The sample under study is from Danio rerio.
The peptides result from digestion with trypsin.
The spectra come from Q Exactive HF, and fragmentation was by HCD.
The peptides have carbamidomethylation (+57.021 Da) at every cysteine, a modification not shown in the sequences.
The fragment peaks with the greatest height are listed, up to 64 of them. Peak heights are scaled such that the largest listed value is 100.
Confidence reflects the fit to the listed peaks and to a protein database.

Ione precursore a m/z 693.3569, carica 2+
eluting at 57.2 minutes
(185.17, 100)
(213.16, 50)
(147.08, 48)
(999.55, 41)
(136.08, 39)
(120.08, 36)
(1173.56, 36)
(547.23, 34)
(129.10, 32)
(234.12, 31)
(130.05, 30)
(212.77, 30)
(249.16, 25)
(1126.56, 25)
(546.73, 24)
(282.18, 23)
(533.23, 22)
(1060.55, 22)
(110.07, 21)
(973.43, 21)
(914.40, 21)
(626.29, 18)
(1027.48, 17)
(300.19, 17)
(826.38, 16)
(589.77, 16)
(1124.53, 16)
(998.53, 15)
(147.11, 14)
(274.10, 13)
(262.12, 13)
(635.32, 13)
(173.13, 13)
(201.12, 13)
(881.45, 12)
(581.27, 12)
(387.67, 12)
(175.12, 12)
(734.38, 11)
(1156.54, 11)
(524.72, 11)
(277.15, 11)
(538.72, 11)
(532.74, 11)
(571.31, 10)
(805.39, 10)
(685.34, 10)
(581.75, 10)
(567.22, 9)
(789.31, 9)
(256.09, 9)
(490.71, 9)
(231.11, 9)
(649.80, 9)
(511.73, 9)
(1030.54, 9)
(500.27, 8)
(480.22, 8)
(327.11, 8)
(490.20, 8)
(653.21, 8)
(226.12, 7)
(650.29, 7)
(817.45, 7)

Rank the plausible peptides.
IVSLFAEHNDLQ
Probability: 0.99

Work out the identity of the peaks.
a2 at 185.17, b2 at 213.16, y1 at 147.08, imm(F) at 120.08, y10 at 1173.56, y1-NH3 at 130.05, b10 at 1126.56, b3-H2O at 282.18, imm(H) at 110.07, y8 at 973.43, y5 at 626.29, b3 at 300.19, y7 at 826.38, y10-NH3 at 1156.54, HNDL internal at 480.22

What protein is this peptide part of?
Eukaryotic translation initiation factor 2 subunit 3 (eif2s3, F1QGW6), residues 318 to 329.

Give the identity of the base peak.
The peak at m/z 185.17 comes from a2, that is, the first 2 residues (IV), charge 1+, minus CO.